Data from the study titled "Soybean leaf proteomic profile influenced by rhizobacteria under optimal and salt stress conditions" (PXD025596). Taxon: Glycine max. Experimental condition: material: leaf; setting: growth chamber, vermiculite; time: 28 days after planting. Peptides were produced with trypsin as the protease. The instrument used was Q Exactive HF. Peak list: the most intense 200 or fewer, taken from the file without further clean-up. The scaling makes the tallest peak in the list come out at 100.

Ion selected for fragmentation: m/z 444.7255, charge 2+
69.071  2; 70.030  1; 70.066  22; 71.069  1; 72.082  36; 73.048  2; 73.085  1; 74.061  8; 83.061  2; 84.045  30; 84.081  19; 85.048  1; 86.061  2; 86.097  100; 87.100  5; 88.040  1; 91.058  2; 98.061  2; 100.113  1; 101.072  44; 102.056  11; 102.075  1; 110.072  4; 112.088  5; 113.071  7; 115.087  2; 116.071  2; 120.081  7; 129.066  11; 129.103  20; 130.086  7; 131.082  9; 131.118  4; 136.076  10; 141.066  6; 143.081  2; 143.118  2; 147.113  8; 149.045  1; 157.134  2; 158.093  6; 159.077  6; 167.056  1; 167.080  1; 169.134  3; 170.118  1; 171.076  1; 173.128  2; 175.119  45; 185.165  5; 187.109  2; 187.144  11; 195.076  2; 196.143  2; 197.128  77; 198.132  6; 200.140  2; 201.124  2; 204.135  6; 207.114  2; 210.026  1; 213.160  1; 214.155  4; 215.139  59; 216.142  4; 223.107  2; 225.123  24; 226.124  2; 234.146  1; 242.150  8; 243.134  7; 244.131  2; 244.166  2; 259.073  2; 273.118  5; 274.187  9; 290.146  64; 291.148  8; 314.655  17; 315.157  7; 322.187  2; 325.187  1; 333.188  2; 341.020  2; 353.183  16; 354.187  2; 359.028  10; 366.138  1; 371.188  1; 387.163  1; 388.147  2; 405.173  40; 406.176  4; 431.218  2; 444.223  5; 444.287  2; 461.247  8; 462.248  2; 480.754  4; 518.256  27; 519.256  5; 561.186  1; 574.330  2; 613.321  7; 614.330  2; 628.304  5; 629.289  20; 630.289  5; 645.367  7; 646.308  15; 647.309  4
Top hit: ELQIDDR, 0.98
Modifications: none | Calculated monoisotopic mass: 887.4349 Da | Precursor error: +1.8 ppm | Matched intensity: 59% | Cleavages seen: 5 of 6 | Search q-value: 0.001 | Order not fixed by the main ion series: E1-L2
Marked peaks: 84.045 (immonium E-H2O) | 85.048 (immonium E-H2O M+1) | 86.097 (immonium L/I) | 87.100 (immonium L/I M+1) | 88.040 (immonium D) | 101.072 (immonium Q) | 102.056 (a1) | 102.075 (immonium Q M+1) | 112.088 (immonium R-NH3) | 158.093 (y1-NH3) | 175.119 (y1) | 214.155 (LQ-CO internal) | 215.139 (a2) | 216.142 (a2 M+1) | 225.123 (b2-H2O) | 226.124 (b2-H2O M+1) | 242.150 (LQ internal) | 243.134 (b2) | 273.118 (y2-NH3) | 290.146 (y2) | 291.148 (y2 M+1) | 314.655 (y5-H2O^2) | 315.157 (y5-H2O^2 M+1) | 353.183 (b3-H2O) | 354.187 (b3-H2O M+1) | 371.188 (b3) | 387.163 (y3-H2O) | 388.147 (y3-NH3) | 405.173 (y3) | 406.176 (y3 M+1) | 518.256 (y4) | 519.256 (y4 M+1) | 628.304 (y5-H2O) | 629.289 (y5-NH3) | 630.289 (y5-NH3 M+1) | 646.308 (y5) | 647.309 (y5 M+1)